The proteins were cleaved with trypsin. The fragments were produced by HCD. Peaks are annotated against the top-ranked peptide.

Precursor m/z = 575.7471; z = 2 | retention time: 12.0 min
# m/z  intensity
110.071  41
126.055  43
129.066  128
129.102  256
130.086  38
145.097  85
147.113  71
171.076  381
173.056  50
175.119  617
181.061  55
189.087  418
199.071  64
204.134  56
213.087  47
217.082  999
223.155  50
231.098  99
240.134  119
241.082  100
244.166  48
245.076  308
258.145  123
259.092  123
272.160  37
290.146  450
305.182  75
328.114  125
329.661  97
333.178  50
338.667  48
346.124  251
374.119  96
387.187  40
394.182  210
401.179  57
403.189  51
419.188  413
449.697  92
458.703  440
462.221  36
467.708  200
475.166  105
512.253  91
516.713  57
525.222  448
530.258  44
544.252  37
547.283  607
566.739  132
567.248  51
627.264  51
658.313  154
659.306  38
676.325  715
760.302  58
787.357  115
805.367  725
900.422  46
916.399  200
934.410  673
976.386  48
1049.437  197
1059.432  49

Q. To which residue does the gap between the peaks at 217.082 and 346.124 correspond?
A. A gap of 129.042 fits glutamate (E), residue mass 129.043.

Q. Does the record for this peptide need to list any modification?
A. Negative.

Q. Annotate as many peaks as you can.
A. [(175.119, "y1"), (290.146, "y2"), (419.188, "y3"), (547.283, "y4"), (676.325, "y5"), (338.667, "y5(2+)"), (805.367, "y6"), (403.189, "y6(2+)"), (934.410, "y7"), (467.708, "y7(2+)"), (1049.437, "y8"), (525.222, "y8(2+)"), (217.082, "b2"), (346.124, "b3"), (475.166, "b4"), (401.179, "y3-H2O"), (530.258, "y4-NH3"), (658.313, "y5-H2O"), (659.306, "y5-NH3"), (329.661, "y5-H2O(2+)"), (787.357, "y6-H2O"), (394.182, "y6-H2O(2+)"), (916.399, "y7-H2O"), (458.703, "y7-H2O(2+)"), (516.713, "y8-NH3(2+)"), (199.071, "b2-H2O"), (328.114, "b3-H2O"), (189.087, "a2"), (566.739, "p-H2O(2+)"), (231.098, "internal EE-CO"), (240.134, "internal EK-H2O"), (241.082, "internal EE-H2O"), (245.076, "internal DE"), (258.145, "internal EK"), (259.092, "internal EE"), (374.119, "internal DEE"), (387.187, "internal EEK")]

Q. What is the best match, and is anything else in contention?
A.
- TDEEEKEDR (0.99)

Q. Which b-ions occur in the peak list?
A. b2, b3 and b4.